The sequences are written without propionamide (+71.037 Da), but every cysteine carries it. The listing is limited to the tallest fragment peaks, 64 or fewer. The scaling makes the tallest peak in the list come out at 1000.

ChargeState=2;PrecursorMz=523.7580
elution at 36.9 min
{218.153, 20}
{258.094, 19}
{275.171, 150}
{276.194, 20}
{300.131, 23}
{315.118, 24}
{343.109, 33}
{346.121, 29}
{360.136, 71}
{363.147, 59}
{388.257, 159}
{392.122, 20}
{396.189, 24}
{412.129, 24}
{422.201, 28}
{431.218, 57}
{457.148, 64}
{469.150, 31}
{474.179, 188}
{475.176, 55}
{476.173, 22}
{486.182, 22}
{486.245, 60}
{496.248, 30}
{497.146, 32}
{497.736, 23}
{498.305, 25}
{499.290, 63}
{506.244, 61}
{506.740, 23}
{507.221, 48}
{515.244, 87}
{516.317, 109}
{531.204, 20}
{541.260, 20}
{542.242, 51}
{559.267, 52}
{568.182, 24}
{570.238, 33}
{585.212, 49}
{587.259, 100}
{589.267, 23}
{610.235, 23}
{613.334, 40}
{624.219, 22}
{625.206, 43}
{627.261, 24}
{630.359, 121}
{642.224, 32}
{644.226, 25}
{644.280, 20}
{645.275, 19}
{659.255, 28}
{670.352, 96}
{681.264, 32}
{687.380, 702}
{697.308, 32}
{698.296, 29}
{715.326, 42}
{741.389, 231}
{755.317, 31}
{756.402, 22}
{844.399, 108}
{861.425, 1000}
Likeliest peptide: GQCGNQIGAK
Certainty: 99%
Alternative assignments: none
Cleavages seen: 7 of 9
Neutral mass: 1045.501 Da
Peptide ends: one end was not made by the enzyme
What each peak is:
{218.153, 20} y(2)+
{258.094, 19} unassigned
{275.171, 150} y(3)+
{276.194, 20} unassigned
{300.131, 23} int(GNQ)
{315.118, 24} unassigned
{343.109, 33} b(3)-NH3+
{346.121, 29} int(CGN)
{360.136, 71} b(3)+
{363.147, 59} unassigned
{388.257, 159} y(4)+
{392.122, 20} unassigned
{396.189, 24} unassigned
{412.129, 24} unassigned
{422.201, 28} unassigned
{431.218, 57} y(8)++
{457.148, 64} unassigned
{469.150, 31} unassigned
{474.179, 188} int(QCGN)
{475.176, 55} unassigned
{476.173, 22} unassigned
{486.182, 22} unassigned
{486.245, 60} unassigned
{496.248, 30} unassigned
{497.146, 32} unassigned
{497.736, 23} unassigned
{498.305, 25} unassigned
{499.290, 63} y(5)-NH3+
{506.244, 61} unassigned
{506.740, 23} unassigned
{507.221, 48} unassigned
{515.244, 87} p-NH3++
{516.317, 109} y(5)+
{531.204, 20} b(5)+
{541.260, 20} unassigned
{542.242, 51} unassigned
{559.267, 52} unassigned
{568.182, 24} unassigned
{570.238, 33} unassigned
{585.212, 49} unassigned
{587.259, 100} unassigned
{589.267, 23} unassigned
{610.235, 23} unassigned
{613.334, 40} y(6)-NH3+
{624.219, 22} unassigned
{625.206, 43} unassigned
{627.261, 24} unassigned
{630.359, 121} y(6)+
{642.224, 32} b(6)-NH3+
{644.226, 25} unassigned
{644.280, 20} unassigned
{645.275, 19} unassigned
{659.255, 28} b(6)+
{670.352, 96} y(7)-NH3+
{681.264, 32} unassigned
{687.380, 702} y(7)+
{697.308, 32} unassigned
{698.296, 29} unassigned
{715.326, 42} unassigned
{741.389, 231} unassigned
{755.317, 31} b(7)-NH3+
{756.402, 22} unassigned
{844.399, 108} y(8)-NH3+
{861.425, 1000} y(8)+

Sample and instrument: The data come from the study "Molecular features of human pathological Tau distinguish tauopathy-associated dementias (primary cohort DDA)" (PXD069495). Organism(s): Homo sapiens. Experimental condition: material: cerebral cortex; clinical group: Alzheimer disease; extract: sarkosyl-insoluble fraction. Peptides were produced with trypsin as the protease. Note that the instrument was timsTOF Pro.